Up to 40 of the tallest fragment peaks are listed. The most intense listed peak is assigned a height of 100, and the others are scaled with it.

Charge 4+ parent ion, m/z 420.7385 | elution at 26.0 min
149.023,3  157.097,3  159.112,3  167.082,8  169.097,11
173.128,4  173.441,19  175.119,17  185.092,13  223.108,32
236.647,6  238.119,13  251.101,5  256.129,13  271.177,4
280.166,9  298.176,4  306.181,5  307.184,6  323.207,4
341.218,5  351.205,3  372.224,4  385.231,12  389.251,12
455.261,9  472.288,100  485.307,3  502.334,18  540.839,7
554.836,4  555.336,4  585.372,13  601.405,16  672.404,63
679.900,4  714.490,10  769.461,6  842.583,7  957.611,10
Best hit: ASYDSAKDKLVITLR
Assignment confidence: 99%
Chemical formula: C74H126N20O24 | Calculated monoisotopic mass: 1678.9254 Da | Precursor mass error: -0.3 ppm | Backbone bonds with an ion: 8 of 14 | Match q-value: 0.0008 | Precursor neutral mass: 1678.925 Da | Order taken from the database: A1-Y3, D4-K7, T13-L14
Matched peaks:
149.023,3[none]  157.097,3[none]  159.112,3[none]  167.082,8[none]  169.097,11[none]
173.128,4[none]  173.441,19[none]  175.119,17[y1]  185.092,13[none]  223.108,32[none]
236.647,6[none]  238.119,13[none]  251.101,5[none]  256.129,13[none]  271.177,4[y2-NH3]
280.166,9[none]  298.176,4[none]  306.181,5[none]  307.184,6[none]  323.207,4[none]
341.218,5[none]  351.205,3[none]  372.224,4[y3-NH3]  385.231,12[none]  389.251,12[y3]
455.261,9[none]  472.288,100[none]  485.307,3[y4-NH3]  502.334,18[y4]  540.839,7[none]
554.836,4[none]  555.336,4[none]  585.372,13[none]  601.405,16[y5]  672.404,63[none]
679.900,4[y12++]  714.490,10[y6]  769.461,6[none]  842.583,7[y7]  957.611,10[y8]

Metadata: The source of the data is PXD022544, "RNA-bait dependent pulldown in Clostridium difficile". Biological source: Clostridioides difficile 630. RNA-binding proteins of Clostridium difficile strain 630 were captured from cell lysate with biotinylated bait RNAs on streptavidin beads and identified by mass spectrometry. Sample conditions: strain: 630; material: cell lysate; extract: RNA-bait pull-down eluate (streptavidin beads). The protease used was trypsin. Measured on Orbitrap Fusion (HCD).